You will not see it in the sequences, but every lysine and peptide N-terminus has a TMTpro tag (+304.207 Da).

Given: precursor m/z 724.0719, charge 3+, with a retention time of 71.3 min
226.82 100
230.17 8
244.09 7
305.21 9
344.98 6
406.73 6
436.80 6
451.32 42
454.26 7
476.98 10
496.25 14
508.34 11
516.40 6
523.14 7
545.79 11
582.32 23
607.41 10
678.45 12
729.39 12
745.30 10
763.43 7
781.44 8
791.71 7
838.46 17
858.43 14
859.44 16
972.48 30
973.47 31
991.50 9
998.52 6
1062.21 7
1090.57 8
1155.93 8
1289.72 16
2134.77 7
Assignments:
ion	m/z
y(1)	451.32
y(2)	508.34
y(3)	607.41
y(4)	678.45
b(6)	991.50
b(7)	1090.57
intact tag	305.21
Shortlist: {"EQATQEVLM[+15.9949]AAAVGK": "90%"}
Modified residues: oxidation on M9
Elemental formula: C81[13C]14H162N20[15N]4O30S
Calculated mass: 2169.1960 Da
Mass error: -1.0 ppm
Explained intensity: 20%
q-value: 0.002
Measured neutral mass: 2169.194 Da
Order taken from the database: E1-E6, L8-A11
Probable second peptide in the scan: NYFENPM[+15.9949]IGSDQK, 3+, precursor 723.04. Ions: b(2) 582.32, b(3) 729.39, y(4) 781.44, y(5) 838.46, b(4) 858.43, b(5) 972.48

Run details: Enzyme used for proteolysis: trypsin. The mass spectrometer was Orbitrap Fusion Lumos.